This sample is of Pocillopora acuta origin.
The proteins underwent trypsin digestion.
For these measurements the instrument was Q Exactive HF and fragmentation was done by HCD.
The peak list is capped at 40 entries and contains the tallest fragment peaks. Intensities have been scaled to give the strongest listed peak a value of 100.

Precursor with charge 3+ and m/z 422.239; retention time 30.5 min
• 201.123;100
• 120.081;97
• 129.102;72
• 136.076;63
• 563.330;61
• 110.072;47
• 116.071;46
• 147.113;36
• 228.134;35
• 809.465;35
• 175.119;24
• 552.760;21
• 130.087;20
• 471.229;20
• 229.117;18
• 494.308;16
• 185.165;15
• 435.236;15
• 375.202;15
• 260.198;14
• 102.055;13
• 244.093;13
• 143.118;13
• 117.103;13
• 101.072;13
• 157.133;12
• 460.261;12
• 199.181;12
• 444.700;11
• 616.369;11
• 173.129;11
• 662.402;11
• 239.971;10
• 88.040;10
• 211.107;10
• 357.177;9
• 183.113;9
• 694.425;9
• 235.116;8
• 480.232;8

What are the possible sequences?
DIVQFVPYRK
Confidence: very high, 99%
Other candidates: none found

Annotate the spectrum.
- a1, 88.040
- immonium Q, 101.072
- immonium F, 120.081
- y1-H2O, 129.102
- y1-NH3, 130.087
- immonium Y, 136.076
- y1, 147.113
- a2, 201.123
- b2-H2O, 211.107
- int VQ, 228.134
- b2, 229.117
- int VQF, 375.202
- y4, 563.330
- y5, 662.402
- y6, 809.465

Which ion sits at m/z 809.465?
For m/z 809.465, the assignment is y6: the last 6 residues (FVPYRK), charge 1+.

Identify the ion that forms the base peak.
m/z 201.123, ion a2, the first 2 residues (DI), charge 1+, minus CO.

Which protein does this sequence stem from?
VWFA domain-containing protein (pdam_00015801, A0A3M6UCJ1, Pocillopora damicornis), residues 247 to 256; the same sequence is also encoded elsewhere (other genes: 1).